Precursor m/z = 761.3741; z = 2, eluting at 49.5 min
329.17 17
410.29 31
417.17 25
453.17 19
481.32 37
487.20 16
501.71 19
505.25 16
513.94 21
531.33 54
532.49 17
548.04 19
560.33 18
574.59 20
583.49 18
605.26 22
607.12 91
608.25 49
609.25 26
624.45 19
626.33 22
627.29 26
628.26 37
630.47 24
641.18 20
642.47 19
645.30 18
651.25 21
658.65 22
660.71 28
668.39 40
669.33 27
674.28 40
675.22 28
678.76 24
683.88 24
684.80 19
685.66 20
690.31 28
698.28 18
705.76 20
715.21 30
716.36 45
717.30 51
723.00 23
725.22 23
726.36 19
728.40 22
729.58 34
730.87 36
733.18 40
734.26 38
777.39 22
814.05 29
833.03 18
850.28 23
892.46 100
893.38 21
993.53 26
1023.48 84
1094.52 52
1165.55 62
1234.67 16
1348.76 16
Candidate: SVGLAAMDM[Oxidation]VNEIR
Match confidence: very high
Lower-ranked matches: -
PTMs: oxidation on M9 | Monoisotopic mass: 1520.7327 Da | Intensity explained: 33% | From protein: H(+)-exporting diphosphatase (TCDM_04844, V5BFF6) | Location: 645-658 | Taxon: Trypanosoma cruzi
Marked peaks:
  417.17 y3+
  531.33 y4+
  630.47 y5+
  777.39 y6+
  892.46 y7+
  1023.48 y8+
  1094.52 y9+
  548.04 y9++
  1165.55 y10+
  583.49 y10++
  668.39 y12++
  1234.67 b12+
  410.29 b5-H2O+
  481.32 b6-H2O+
  329.17 a4+
  532.49 y4+ 13C
  893.38 y7+ 13C

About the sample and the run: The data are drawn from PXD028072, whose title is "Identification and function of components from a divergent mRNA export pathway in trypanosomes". The origin of the sample is Trypanosoma cruzi Dm28c. Recorded for this sample: strain: Dm28c; genotype: wild type. Digestion protease: trypsin. MS used: LTQ Orbitrap XL ETD. The fragment scans are low resolution (about ±0.5 m/z).